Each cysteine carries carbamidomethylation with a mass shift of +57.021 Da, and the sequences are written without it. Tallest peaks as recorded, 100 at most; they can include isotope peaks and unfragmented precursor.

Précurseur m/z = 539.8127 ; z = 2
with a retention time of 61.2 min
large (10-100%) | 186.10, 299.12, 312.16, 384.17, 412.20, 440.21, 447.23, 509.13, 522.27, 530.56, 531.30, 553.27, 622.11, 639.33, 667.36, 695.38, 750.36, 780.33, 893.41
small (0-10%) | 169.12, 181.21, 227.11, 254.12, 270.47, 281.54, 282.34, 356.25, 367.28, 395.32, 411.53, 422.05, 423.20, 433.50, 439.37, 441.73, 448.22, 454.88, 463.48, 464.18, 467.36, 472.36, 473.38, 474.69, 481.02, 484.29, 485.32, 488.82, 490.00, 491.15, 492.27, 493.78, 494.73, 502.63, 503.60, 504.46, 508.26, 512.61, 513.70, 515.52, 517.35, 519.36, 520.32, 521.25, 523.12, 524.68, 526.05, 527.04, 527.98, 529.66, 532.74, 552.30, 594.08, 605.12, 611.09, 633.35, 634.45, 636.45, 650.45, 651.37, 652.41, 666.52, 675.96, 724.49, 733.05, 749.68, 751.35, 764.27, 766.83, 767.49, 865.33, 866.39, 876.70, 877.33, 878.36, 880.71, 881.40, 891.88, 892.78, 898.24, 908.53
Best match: GQILNIQMR(+6.02)
Chance of being right: 0.99
Chemical formula: C39[13C]6H81N15O13S; Mass error: +4.5 ppm; Explained intensity: 61%; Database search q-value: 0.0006; Protein match: Lupus La protein homolog (Ssb, P32067); Location: 135-143; Species: Mus musculus
Explained peaks:
780.33 → y6
667.36 → y5
893.41 → y7
440.21 → y3
530.56 → prec-H2O(2+)
299.12 → b3
186.10 → b2
312.16 → y2
553.27 → y4
447.23 → y7(2+)
412.20 → b4
639.33 → b6
509.13 → b5-NH3
750.36 → b7-NH3
384.17 → a4
169.12 → b2-NH3
767.49 → b7
881.40 → b8-NH3
181.21 → y1
751.35 → b7-NH3 M+1

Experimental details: The sample was taken from Mus musculus. Recorded for this sample: strain: TtT/GF; material: cultured cells; silac mix: vehicle (light) and SB431542 TGFβ receptor I inhibitor (heavy); fraction: fraction 24. The proteins had been digested by trypsin. The experiment used LTQ Orbitrap as its mass spectrometer. The fragment scans are low resolution (about ±0.5 m/z).